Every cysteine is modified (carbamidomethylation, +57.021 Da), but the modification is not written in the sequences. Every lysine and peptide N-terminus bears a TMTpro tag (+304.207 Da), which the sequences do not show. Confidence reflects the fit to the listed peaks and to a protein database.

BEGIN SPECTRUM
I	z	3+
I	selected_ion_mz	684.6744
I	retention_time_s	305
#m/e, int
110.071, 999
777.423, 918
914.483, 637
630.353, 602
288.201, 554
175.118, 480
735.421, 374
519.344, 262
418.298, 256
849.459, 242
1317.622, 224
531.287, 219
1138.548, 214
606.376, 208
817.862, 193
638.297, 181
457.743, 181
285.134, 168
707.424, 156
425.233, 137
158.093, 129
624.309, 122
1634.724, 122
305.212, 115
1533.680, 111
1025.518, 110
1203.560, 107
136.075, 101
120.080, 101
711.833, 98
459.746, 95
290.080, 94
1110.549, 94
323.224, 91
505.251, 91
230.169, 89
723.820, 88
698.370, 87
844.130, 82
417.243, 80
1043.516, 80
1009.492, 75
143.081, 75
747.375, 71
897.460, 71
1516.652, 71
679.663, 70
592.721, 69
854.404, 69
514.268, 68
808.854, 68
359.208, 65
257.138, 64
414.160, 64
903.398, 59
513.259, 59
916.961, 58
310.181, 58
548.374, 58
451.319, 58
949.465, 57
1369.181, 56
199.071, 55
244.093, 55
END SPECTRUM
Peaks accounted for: H immonium (110.071) | F immonium (120.080) | y1-NH3+ (158.093) | y1+ (175.118) | internal EN (244.093) | y4-H2O++ (257.138) | internal HF (285.134) | y2+ (288.201) | internal CE (290.080) | intact tag (305.212) | y3+ (417.243) | b1+ (418.298) | y7++ (457.743) | y8-H2O++ (513.259) | y4-NH3+ (514.268) | b2+ (519.344) | y4+ (531.287) | b3+ (606.376) | y5+ (630.353) | b8++ (638.297) | a4+ (707.424) | b9++ (711.833) | y11++ (723.820) | b4+ (735.421) | y6+ (777.423) | y13-H2O++ (808.854) | y13++ (817.862) | b5+ (849.459) | y7-NH3+ (897.460) | y7+ (914.483) | b6+ (1009.492) | y8-H2O+ (1025.518) | y8+ (1043.516) | b7+ (1138.548) | y9+ (1203.560) | y12-NH3+ (1516.652) | y12+ (1533.680) | y13+ (1634.724)
Likeliest peptide: LTSENCEHFVNELR (confidence 99%)
PTMs: only the fixed ones; Molecular formula: C81[13C]7H139N23[15N]2O29S; Monoisotopic mass: 2051.0067 Da; Precursor error: -2.6 ppm; Protein: Phospholipase A and acyltransferase 3 (PLAAT3, P53816); Protein positions: 108-121; Precursor neutral mass: 2051.001 Da; Order not fixed by the main ion series: none

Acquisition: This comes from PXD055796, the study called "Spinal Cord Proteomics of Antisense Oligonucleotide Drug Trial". organism=Homo sapiens. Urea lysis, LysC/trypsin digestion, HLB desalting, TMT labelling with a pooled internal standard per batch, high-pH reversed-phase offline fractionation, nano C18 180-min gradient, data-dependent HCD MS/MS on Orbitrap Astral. Sample conditions: run type: fraction series; material: spinal cord tissue; extract: high-pH reversed-phase peptide fraction; fraction: 57. Digestion enzyme: trypsin. MS instrument: Orbitrap Astral | fragmentation: HCD.